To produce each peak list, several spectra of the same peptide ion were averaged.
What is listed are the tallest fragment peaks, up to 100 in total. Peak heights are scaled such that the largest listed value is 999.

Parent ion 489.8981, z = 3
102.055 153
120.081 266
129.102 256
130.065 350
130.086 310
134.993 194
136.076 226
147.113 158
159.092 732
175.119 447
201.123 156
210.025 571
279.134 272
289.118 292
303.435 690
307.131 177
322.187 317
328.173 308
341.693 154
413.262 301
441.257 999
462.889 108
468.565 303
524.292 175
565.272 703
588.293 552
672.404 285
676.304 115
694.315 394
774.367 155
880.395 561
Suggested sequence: RGNIM[Oxidation]WENEFR (confidence 99%)
Modified residues: oxidation on M5
Elemental formula: C63H94N20O19S
Matched intensity: 61%
Backbone bonds with an ion: 7 of 10
Order not fixed by the main ion series: R1-N3, N8-E9
Assigned peaks:
* 102.055 = Imm-E
* 120.081 = Imm-F
* 159.092 = Imm-W
* 175.119 = y1
* 322.187 = y2
* 328.173 = b3
* 413.262 = a4
* 441.257 = b4
* 468.565 = parent-CH4SO^3
* 524.292 = b5-CH4SO
* 565.272 = y4
* 588.293 = b5
* 676.304 = y5-H2O
* 694.315 = y5
* 774.367 = b6
* 880.395 = y6

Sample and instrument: The origin of the sample is Escherichia coli. Fragmented using HCD.